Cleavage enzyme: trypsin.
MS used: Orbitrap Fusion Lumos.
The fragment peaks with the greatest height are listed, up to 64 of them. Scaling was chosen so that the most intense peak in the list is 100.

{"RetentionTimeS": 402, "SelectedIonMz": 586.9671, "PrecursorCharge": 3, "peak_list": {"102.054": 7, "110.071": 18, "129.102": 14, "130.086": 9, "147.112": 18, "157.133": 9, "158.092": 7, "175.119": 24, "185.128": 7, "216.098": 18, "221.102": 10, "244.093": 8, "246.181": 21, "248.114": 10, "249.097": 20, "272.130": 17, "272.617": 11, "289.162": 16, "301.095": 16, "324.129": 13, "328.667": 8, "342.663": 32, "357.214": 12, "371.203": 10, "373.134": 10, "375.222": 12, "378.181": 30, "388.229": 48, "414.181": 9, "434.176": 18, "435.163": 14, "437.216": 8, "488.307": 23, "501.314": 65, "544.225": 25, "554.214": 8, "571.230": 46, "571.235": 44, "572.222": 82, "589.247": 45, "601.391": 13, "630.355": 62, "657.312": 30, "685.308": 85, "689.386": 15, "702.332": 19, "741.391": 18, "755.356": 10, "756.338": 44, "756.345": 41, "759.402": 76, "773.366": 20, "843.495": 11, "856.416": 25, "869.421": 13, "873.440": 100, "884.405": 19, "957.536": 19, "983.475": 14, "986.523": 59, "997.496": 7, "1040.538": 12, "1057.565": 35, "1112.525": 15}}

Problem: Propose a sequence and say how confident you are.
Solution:
1. QHADHLALNEEIVNR, 0.99

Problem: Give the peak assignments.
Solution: y1 at 175.119 | y2 at 289.162 | y3 at 388.229 | y4 at 501.314 | y5 at 630.355 | y6 at 759.402 | y7 at 873.440 | y8 at 986.523 | y9 at 1057.565 | b5 at 589.247 | b6 at 702.332 | b7 at 773.366 | y1-NH3 at 158.092 | y3-NH3 at 371.203 | y6-H2O at 741.391 | y7-NH3 at 856.416 | y9-NH3 at 1040.538 | b2-H2O at 248.114 | b2-NH3 at 249.097 | b4-H2O at 434.176 | b4-NH3 at 435.163 | b5-H2O at 571.235 | b5-NH3 at 572.222 | b6-NH3 at 685.308 | b6-H2O^2 at 342.663 | b7-H2O at 755.356 | b7-NH3 at 756.345 | b7-H2O^2 at 378.181 | b8-NH3 at 869.421 | b9-NH3 at 983.475 | int. LA-CO at 157.133 | int. LA at 185.128 | int. NE-CO at 216.098 | int. NE at 244.093 | int. HAD at 324.129 | int. NEE at 373.134 | int. ADHL at 437.216 | imm(E) at 102.054 | imm(H) at 110.071

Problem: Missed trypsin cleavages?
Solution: No.